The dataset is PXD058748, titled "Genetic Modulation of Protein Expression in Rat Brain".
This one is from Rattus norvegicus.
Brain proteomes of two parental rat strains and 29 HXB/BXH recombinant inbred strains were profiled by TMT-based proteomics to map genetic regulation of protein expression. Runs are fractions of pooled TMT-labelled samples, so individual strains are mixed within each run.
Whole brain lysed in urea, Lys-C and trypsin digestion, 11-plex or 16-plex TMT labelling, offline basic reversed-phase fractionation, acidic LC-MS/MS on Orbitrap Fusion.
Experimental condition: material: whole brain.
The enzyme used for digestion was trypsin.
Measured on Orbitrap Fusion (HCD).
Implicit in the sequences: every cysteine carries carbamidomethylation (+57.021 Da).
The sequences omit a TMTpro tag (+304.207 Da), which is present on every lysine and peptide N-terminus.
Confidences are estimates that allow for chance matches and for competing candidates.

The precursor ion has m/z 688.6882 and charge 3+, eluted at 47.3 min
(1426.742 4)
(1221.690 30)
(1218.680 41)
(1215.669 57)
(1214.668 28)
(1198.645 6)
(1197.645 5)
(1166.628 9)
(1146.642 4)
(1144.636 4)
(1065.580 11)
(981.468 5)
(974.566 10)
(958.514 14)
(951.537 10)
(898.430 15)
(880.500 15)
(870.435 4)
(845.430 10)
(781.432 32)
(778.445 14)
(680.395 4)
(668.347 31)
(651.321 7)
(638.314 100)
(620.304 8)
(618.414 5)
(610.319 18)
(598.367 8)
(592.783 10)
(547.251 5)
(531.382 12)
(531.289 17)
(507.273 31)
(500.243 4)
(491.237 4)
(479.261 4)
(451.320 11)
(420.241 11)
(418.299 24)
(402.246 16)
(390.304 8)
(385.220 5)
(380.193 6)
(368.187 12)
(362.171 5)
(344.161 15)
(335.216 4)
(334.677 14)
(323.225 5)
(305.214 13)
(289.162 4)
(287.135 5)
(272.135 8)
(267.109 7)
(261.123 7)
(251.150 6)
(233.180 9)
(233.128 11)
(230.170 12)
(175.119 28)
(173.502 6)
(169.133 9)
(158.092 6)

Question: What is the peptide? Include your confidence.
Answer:
* DSMPYTNAVIHEVQR	0.99

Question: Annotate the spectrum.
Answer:
175.119	y(1) +R
402.246	y(3) +VQ
531.289	y(4) +E
668.347	y(5) +H
334.677	y(5)²⁺
781.432	y(6) +I
880.500	y(7) +V
951.537	y(8) +A
1065.580	y(9) +N
1166.628	y(10) +T
1426.742	y(12) +PY
420.241	b(1) +D
507.273	b(2) +S
638.314	b(3) +M
898.430	b(5) +PY
158.092	y(1)-NH3
385.220	y(3)-NH3
651.321	y(5)-NH3
620.304	b(3)-H2O
981.468	b(6)-H2O
610.319	a(3)
870.435	a(5)
233.128	int PY-CO
251.150	int IH
261.123	int PY
267.109	int HE
287.135	int TNA
344.161	int PYT-H2O
362.171	int PYT
380.193	int IHE
479.261	int VIHE
547.251	int PYTNA
305.214	whole tag

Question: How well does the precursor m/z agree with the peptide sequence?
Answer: By calculation the m/z is 688.6883, which means an error of -0.1 ppm.

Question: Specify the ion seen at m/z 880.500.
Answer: Peak at m/z 880.500, assigned y(7): the last 7 residues (VIHEVQR), charge 1+.

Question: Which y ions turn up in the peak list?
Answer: y1, y3, y4, y5, y6, y7, y8, y9, y10 and y12.

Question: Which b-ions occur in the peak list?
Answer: b1, b2, b3 and b5.